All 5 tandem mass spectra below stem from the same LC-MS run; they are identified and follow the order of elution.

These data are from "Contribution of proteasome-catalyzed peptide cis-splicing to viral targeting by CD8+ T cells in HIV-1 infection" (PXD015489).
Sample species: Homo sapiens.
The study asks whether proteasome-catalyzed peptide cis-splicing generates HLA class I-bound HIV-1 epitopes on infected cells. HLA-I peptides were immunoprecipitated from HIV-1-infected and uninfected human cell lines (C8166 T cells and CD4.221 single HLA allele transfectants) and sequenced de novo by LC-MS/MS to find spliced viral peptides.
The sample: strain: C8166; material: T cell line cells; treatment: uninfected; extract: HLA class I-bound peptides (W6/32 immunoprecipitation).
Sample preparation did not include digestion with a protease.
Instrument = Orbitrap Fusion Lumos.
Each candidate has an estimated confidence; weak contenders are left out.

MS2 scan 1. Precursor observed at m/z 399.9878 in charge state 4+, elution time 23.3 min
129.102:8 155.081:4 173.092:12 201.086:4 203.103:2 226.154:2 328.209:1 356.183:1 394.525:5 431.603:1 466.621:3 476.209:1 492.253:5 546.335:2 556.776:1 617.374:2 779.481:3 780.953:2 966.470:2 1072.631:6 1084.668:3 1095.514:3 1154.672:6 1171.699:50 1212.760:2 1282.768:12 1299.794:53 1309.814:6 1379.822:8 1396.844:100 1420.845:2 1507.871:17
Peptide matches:
  AEPKVNRGKAGVKRS (confidence 90%)
Intensity explained: 83%; Cleavages seen: 6 of 14; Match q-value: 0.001
Ions assigned:
129.102 8 ?
155.081 4 ?
173.092 12 a2
201.086 4 b2
203.103 2 ?
226.154 2 int PK
328.209 1 ?
356.183 1 ?
394.525 5 ?
431.603 1 ?
466.621 3 ?
476.209 1 ?
492.253 5 ?
546.335 2 y5
556.776 1 ?
617.374 2 y6
779.481 3 ?
780.953 2 ?
966.470 2 ?
1072.631 6 y10
1084.668 3 ?
1095.514 3 ?
1154.672 6 y11-NH3
1171.699 50 y11
1212.760 2 ?
1282.768 12 y12-NH3
1299.794 53 y12
1309.814 6 ?
1379.822 8 y13-NH3
1396.844 100 y13
1420.845 2 ?
1507.871 17 y14-H2O

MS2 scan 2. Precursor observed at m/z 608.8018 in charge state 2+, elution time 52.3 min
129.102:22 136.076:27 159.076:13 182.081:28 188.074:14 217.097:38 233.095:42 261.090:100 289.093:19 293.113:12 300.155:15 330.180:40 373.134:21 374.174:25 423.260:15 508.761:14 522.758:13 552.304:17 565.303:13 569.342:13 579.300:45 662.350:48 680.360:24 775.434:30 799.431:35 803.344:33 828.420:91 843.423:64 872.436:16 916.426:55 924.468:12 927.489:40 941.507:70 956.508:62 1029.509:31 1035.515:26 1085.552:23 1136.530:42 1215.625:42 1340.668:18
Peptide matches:
  MEIYQEKLY (confidence 99%)
Intensity explained: 38%; Cleavages seen: 7 of 8; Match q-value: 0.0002
Ions assigned:
129.102 22 ?
136.076 27 immonium Y
159.076 13 ?
182.081 28 y1
188.074 14 ?
217.097 38 ?
233.095 42 a2
261.090 100 b2
289.093 19 ?
293.113 12 ?
300.155 15 ?
330.180 40 ?
373.134 21 ?
374.174 25 b3
423.260 15 y3
508.761 14 ?
522.758 13 ?
552.304 17 y4
565.303 13 ?
569.342 13 ?
579.300 45 ?
662.350 48 y5-H2O
680.360 24 y5
775.434 30 ?
799.431 35 ?
803.344 33 ?
828.420 91 ?
843.423 64 y6
872.436 16 ?
916.426 55 ?
924.468 12 ?
927.489 40 ?
941.507 70 ?
956.508 62 y7
1029.509 31 ?
1035.515 26 b8
1085.552 23 y8
1136.530 42 ?
1215.625 42 ?
1340.668 18 ?

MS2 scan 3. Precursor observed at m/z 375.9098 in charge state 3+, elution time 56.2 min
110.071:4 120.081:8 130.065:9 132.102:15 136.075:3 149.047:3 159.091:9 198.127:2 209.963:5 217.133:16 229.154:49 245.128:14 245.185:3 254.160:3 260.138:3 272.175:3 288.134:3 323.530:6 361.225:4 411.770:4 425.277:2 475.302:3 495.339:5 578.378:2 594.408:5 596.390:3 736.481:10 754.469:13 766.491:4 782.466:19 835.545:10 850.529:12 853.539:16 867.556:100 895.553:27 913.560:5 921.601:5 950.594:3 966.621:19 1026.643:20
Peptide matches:
  VPRLKTWLL (confidence 90%)
Intensity explained: 12%; Cleavages seen: 4 of 8; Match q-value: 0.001
Ions assigned:
110.071 4 ?
120.081 8 ?
130.065 9 ?
132.102 15 y1
136.075 3 ?
149.047 3 ?
159.091 9 immonium W
198.127 2 ?
209.963 5 ?
217.133 16 ?
229.154 49 ?
245.128 14 ?
245.185 3 y2
254.160 3 ?
260.138 3 ?
272.175 3 ?
288.134 3 ?
323.530 6 ?
361.225 4 ?
411.770 4 ?
425.277 2 ?
475.302 3 ?
495.339 5 ?
578.378 2 ?
594.408 5 b5
596.390 3 ?
736.481 10 ?
754.469 13 ?
766.491 4 ?
782.466 19 ?
835.545 10 ?
850.529 12 ?
853.539 16 ?
867.556 100 ?
895.553 27 ?
913.560 5 ?
921.601 5 ?
950.594 3 ?
966.621 19 ?
1026.643 20 y8

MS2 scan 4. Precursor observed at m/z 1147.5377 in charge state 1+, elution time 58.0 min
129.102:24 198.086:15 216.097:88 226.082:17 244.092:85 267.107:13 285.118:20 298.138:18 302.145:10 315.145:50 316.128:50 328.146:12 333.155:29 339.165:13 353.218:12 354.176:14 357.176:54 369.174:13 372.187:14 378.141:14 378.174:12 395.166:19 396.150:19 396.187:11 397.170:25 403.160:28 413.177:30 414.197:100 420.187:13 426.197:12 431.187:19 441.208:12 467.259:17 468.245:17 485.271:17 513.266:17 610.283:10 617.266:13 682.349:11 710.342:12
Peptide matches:
  NELGVGGTSQW (confidence 99%)
Intensity explained: 50%; Cleavages seen: 6 of 10; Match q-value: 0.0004
Ions assigned:
129.102 24 ?
198.086 15 ?
216.097 88 a2
226.082 17 ?
244.092 85 b2
267.107 13 ?
285.118 20 ?
298.138 18 ?
302.145 10 ?
315.145 50 y2-H2O
316.128 50 ?
328.146 12 ?
333.155 29 y2
339.165 13 ?
353.218 12 ?
354.176 14 ?
357.176 54 b3
369.174 13 ?
372.187 14 ?
378.141 14 ?
378.174 12 ?
395.166 19 ?
396.150 19 ?
396.187 11 ?
397.170 25 ?
403.160 28 ?
413.177 30 ?
414.197 100 b4
420.187 13 y3
426.197 12 ?
431.187 19 ?
441.208 12 ?
467.259 17 ?
468.245 17 ?
485.271 17 a5
513.266 17 b5
610.283 10 b7-NH3
617.266 13 y6-H2O
682.349 11 ?
710.342 12 b8-H2O

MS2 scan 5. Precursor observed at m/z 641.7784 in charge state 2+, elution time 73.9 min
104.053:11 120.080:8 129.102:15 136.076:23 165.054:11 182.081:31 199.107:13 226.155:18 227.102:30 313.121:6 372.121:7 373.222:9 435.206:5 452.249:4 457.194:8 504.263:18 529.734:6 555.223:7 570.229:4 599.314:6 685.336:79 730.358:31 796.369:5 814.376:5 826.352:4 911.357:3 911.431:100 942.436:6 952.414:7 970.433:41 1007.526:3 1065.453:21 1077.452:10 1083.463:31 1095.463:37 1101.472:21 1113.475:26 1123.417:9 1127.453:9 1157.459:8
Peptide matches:
  (-17.03)-QEMPEPKFMY (confidence 99%)
Intensity explained: 73%; Cleavages seen: 5 of 9; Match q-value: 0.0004
Ions assigned:
104.053 11 immonium M
120.080 8 immonium F
129.102 15 ?
136.076 23 immonium Y
165.054 11 ?
182.081 31 y1
199.107 13 int PE-CO
226.155 18 int PK
227.102 30 int PE
313.121 6 y2
372.121 7 b3
373.222 9 int PKF
435.206 5 ?
452.249 4 int PEPK
457.194 8 ?
504.263 18 int PKFM
529.734 6 ?
555.223 7 ?
570.229 4 ?
599.314 6 int PEPKF
685.336 79 y5
730.358 31 int PEPKFM
796.369 5 y6-H2O
814.376 5 y6
826.352 4 ?
911.357 3 ?
911.431 100 y7
942.436 6 a8
952.414 7 b8-H2O
970.433 41 b8
1007.526 3 ?
1065.453 21 ?
1077.452 10 ?
1083.463 31 b9-H2O
1095.463 37 ?
1101.472 21 b9
1113.475 26 ?
1123.417 9 ?
1127.453 9 ?
1157.459 8 ?